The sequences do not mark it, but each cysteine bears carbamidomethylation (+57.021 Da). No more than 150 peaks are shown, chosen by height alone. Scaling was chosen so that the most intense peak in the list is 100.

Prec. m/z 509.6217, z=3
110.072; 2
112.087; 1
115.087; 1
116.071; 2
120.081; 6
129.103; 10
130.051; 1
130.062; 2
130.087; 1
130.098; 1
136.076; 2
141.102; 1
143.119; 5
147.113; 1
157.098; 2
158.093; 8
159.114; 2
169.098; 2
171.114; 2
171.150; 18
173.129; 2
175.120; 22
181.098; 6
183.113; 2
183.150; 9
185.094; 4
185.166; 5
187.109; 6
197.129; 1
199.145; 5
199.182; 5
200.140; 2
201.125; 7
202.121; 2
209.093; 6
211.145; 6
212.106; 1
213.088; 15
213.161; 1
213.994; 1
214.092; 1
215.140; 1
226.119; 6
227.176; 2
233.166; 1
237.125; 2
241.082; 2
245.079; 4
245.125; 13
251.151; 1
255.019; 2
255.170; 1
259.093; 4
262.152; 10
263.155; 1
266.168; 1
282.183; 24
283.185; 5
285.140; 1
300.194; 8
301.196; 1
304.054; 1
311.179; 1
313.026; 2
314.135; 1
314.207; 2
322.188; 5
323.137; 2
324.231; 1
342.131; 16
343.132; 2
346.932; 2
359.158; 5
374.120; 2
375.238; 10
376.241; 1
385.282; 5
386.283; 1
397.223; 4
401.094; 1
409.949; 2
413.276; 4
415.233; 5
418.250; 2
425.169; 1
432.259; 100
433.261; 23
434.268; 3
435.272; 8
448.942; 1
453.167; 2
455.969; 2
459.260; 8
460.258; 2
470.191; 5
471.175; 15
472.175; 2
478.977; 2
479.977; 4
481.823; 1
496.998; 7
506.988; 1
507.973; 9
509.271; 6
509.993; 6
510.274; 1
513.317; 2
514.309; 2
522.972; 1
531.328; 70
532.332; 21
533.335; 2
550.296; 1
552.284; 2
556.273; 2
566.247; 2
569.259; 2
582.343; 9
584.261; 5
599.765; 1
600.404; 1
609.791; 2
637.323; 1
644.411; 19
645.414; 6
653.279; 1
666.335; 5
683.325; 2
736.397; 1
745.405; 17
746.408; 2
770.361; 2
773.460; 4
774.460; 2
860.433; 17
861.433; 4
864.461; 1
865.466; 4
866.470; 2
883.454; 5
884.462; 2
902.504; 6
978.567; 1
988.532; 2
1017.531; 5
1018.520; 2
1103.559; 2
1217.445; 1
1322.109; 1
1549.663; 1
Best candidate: VSLLPDEQ(deam)IVGISR, probability 0.99
PTMs: deamidation on Q8 | Calculated mass: 1525.8352 Da | Precursor error: +5.3 ppm | Share of listed intensity explained: 67% | Source protein: Synaptotagmin-12 (SYT12, Q8IV01) | Observed mass: 1525.843 Da
Interpreted peaks: 175.120 is y1 +R | 262.152 is y2 +S | 375.238 is y3 +I | 432.259 is y4 +G | 531.328 is y5 +V | 266.168 is y5²⁺ | 644.411 is y6 +I | 773.460 is y7 +Q(deam) | 902.504 is y8 +E | 1017.531 is y9 +D | 187.109 is b2 +VS | 300.194 is b3 +L | 413.276 is b4 +L | 883.454 is b8 | 158.093 is y1-NH3 | 245.125 is y2-NH3 | 415.233 is y4-NH3 | 513.317 is y5-H2O | 514.309 is y5-NH3 | 169.098 is b2-H2O | 282.183 is b3-H2O | 736.397 is b7-H2O | 159.114 is a2 | 385.282 is a4 | 129.103 is VG-CO internal | 143.119 is GI-CO internal | 157.098 is VG internal | 171.114 is GI internal | 173.129 is SL-CO internal | 183.113 is SL-H2O internal | 183.150 is LP-CO internal | 185.094 is PD-CO internal | 185.166 is IV-CO internal | 199.182 is LL-CO internal | 201.125 is SL internal | 211.145 is LP internal | 213.088 is PD internal | 213.161 is IV internal | 227.176 is LL internal | 241.082 is EQ(deam)-H2O internal | 245.079 is DE internal | 259.093 is EQ(deam) internal | 314.207 is SLL internal | 324.231 is LLP internal | 342.131 is PDE internal | 374.120 is DEQ(deam) internal | 471.175 is PDEQ(deam) internal | 584.261 is PDEQ(deam)I internal | 683.325 is PDEQ(deam)IV internal | 112.087 is imm R-NH3 | 214.092 is PD internal iso1 | 263.155 is y2 iso1 | 283.185 is b3-H2O iso1 | 301.196 is b3 iso1 | 343.132 is PDE internal iso1 | 376.241 is y3 iso1 | 386.283 is a4 iso1 | 433.261 is y4 iso1 | 434.268 is y4 iso2 | 472.175 is PDEQ(deam) internal iso1 | 532.332 is y5 iso1 | 533.335 is y5 iso2 | 645.414 is y6 iso1 | 774.460 is y7 iso1 | 884.462 is b8 iso1

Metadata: The sample material stems from Homo sapiens. The digestion used trypsin. Peptide fragmentation: HCD.